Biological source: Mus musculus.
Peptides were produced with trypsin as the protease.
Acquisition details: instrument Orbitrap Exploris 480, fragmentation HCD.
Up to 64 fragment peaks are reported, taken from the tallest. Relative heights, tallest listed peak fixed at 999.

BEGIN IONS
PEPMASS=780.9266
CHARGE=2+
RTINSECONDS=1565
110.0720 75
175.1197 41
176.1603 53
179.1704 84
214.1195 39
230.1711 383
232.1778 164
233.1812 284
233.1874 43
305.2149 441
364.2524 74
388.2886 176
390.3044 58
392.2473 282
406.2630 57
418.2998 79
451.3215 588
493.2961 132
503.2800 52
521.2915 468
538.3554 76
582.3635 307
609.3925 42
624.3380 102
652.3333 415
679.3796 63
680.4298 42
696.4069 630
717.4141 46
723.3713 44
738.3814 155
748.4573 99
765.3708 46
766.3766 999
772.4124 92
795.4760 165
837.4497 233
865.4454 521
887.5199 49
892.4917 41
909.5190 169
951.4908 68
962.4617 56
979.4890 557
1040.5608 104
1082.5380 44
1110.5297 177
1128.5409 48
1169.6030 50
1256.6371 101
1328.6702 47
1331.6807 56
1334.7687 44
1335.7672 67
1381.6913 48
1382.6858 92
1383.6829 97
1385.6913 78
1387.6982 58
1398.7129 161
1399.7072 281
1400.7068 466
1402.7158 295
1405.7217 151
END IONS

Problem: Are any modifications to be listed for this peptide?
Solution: Yes, modified as follows: a TMTpro tag on the N-terminus and a TMTpro tag on K8.

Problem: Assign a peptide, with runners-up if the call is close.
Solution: [TMTpro]-SEMNVNMK[TMTpro]
Confidence: high
Alternative assignments: none

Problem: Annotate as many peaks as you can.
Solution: NV internal = 214.1195; tag ion = 305.2149; a1 = 364.2524; b1 = 392.2473; y1 = 451.3215; a2 = 493.2961; b2-H2O = 503.2800; b2 = 521.2915; y2 = 582.3635; a3 = 624.3380; b3 = 652.3333; y3-NH3 = 679.3796; y3 = 696.4069; a4 = 738.3814; b4 = 766.3766; prec-NH3++ = 772.4124; y4 = 795.4760; a5 = 837.4497; b5 = 865.4454; y5-NH3 = 892.4917; y5 = 909.5190; a6 = 951.4908; b6-NH3 = 962.4617; b6 = 979.4890; y6 = 1040.5608; a7 = 1082.5380; b7 = 1110.5297; y7 = 1169.6030

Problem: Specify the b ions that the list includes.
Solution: b1, b2, b3, b4, b5, b6 and b7.

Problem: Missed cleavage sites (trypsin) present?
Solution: Zero.

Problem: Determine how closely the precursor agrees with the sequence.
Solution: The calculated m/z is 780.9221, so the error is +5.7 ppm.